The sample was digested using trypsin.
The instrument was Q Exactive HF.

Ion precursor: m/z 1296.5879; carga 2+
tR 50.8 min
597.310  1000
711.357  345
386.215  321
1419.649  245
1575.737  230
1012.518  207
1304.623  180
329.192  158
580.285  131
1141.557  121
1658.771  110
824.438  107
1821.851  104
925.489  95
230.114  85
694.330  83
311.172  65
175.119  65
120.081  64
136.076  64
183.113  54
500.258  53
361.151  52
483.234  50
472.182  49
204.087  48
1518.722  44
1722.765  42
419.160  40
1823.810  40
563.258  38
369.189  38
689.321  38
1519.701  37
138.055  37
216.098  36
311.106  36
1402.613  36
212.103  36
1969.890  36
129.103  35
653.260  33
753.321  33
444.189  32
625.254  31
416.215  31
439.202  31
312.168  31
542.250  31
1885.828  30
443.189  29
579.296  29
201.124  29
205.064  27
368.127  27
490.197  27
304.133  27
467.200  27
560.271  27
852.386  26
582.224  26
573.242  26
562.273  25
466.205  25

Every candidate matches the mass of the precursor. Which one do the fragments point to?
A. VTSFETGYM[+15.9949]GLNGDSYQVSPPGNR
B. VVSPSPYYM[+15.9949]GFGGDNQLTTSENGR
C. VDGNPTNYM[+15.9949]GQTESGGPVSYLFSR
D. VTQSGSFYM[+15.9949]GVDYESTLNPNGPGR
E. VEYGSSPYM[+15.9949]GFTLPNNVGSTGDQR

D, that is, VTQSGSFYM[+15.9949]GVDYESTLNPNGPGR.

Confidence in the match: 99%
Peak identities:
120.081	imm(F)
136.076	imm(Y)
175.119	y1+
183.113	b2-H2O+
201.124	b2+
205.064	internal M[+15.9949]G
212.103	internal NP
216.098	internal QS
230.114	internal TQ
304.133	internal M[+15.9949]GV
311.106	internal YM[+15.9949]
311.172	b3-H2O+
312.168	y3-NH3+
329.192	y3+
368.127	internal YM[+15.9949]G
369.189	y4-NH3+
386.215	y4+
416.215	b4+
419.160	internal M[+15.9949]GVD
483.234	y5-NH3+
500.258	y5+
542.250	b6-H2O+
560.271	b6+
580.285	y6-NH3+
597.310	y6+
689.321	b7-H2O+
694.330	y7-NH3+
711.357	y7+
824.438	y8+
852.386	b8-H2O+
925.489	y9+
1012.518	y10+
1141.557	y11+
1304.623	y12+
1402.613	y13-NH3+
1419.649	y13+
1518.722	y14+
1575.737	y15+
1658.771	y16-CH4SO+
1722.765	y16+
1821.851	y17-CH4SO+
1885.828	y17+